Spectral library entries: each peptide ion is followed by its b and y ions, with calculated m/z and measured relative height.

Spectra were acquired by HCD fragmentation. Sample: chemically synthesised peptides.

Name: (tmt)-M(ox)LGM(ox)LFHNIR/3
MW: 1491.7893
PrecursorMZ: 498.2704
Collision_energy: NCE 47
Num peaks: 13
175.12 70 y1
270.16 62 y4++
288.20 29 y2
343.69 10 y5++
377.21 61 b1
400.23 3 y6++
402.25 82 y3
490.29 14 b2
539.30 100 y4
547.31 45 b3
686.37 41 y5
694.35 7 b4
799.46 9 y6

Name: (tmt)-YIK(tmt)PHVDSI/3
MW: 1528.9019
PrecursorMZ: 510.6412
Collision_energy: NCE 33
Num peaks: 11
110.07 15 immonium H
132.10 8 y1
219.13 13 y2
432.29 90 b3++
480.82 21 b4++
506.32 4 b2
549.35 100 b5++
598.88 10 b6++
656.39 21 b7++
667.34 4 y6
699.91 9 b8++

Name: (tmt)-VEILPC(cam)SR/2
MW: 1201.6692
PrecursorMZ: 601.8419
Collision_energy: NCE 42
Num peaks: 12
175.12 51 y1
262.15 18 y2
329.24 33 b1
422.18 3 y3
458.28 100 b2
519.23 34 y4
571.37 76 b3
632.32 12 y5
684.45 44 b4
745.40 15 y6
874.45 15 y7
941.53 1 b6

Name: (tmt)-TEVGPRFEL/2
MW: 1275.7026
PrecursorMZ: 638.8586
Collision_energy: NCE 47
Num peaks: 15
132.10 8 y1
261.14 2 y2
331.22 28 b1
408.21 1 y3
435.26 12 b6++
460.26 100 b2
559.33 43 b3
564.31 2 y4
573.31 2 b8++
616.35 56 b4
661.37 5 y5
713.40 3 b5
718.39 8 y6
817.46 13 y7
946.50 4 y8

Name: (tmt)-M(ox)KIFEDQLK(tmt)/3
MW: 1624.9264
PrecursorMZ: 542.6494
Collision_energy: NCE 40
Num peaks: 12
253.15 8 b2++
309.70 46 b3++
376.28 100 y1
489.36 52 y2
505.30 79 b2
617.42 23 y3
618.38 20 b3
732.45 24 y4
765.45 4 b4
861.49 14 y5
894.50 2 b5
1008.56 8 y6

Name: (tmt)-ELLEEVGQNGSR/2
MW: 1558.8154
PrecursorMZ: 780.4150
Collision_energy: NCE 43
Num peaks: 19
175.12 32 y1
262.15 6 y2
319.17 11 y3
359.21 100 b1
433.22 9 y4
472.30 56 b2
561.27 3 y5
585.38 35 b3
618.30 15 y6
714.42 43 b4
717.36 26 y7
843.47 48 b5
846.41 18 y8
942.53 8 b6
975.45 11 y9
999.56 7 b7
1088.53 12 y10
1127.61 2 b8
1201.62 12 y11